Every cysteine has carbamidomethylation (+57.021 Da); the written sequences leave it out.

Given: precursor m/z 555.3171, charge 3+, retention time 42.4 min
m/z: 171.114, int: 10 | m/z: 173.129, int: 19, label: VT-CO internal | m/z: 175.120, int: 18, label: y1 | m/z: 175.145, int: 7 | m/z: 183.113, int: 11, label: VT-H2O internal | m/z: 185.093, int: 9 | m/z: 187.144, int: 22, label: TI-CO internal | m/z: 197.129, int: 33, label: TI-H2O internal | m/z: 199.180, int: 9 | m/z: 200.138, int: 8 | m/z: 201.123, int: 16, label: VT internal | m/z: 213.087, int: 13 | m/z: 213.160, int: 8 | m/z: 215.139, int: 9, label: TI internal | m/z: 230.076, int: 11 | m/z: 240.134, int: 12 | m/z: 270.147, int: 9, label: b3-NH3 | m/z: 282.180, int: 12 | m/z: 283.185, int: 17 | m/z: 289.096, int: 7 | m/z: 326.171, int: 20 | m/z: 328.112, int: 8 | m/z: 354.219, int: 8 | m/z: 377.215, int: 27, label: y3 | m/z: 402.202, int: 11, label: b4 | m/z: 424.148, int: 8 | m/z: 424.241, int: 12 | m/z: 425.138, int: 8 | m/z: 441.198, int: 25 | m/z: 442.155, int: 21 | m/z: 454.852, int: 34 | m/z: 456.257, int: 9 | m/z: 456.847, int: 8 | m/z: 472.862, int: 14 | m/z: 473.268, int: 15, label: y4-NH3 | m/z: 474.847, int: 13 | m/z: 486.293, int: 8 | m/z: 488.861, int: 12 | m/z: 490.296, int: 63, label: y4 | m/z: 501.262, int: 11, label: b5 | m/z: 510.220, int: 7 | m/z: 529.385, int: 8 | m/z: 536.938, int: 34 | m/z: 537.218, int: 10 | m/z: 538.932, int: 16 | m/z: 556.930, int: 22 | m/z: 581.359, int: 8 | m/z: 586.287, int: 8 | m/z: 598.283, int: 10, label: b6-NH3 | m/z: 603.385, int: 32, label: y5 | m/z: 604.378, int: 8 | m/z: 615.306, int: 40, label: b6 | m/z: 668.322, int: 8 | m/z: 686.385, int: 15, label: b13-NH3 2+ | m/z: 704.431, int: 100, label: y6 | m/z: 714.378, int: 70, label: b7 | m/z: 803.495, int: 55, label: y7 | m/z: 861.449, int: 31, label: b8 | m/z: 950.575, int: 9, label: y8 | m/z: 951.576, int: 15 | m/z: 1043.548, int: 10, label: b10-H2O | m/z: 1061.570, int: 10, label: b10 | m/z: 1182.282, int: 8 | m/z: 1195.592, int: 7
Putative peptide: KGTDVNVFVTILTTR (confidence 99%)
Calculated mass: 1662.9305 Da
Intensity explained: 57%
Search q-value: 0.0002
Neutral mass: 1662.929 Da
Order not shown by the fragments: K1-D4

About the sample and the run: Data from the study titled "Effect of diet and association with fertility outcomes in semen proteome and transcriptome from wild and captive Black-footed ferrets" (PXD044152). Species of origin: Mustela nigripes. Semen pellets lysed in RIPA buffer with protease/phosphatase inhibitors; S-Trap tryptic digestion; C18 nanoLC (60 min) on Orbitrap Exploris 480, data-dependent top-30 HCD acquisition; label-free quantification with MSFragger/IonQuant. The sample: material: semen (pooled by diet group); method: C18 nanoLC 60 min, Orbitrap Exploris 480, data-dependent acquisition. Proteins were subjected to digestion with trypsin.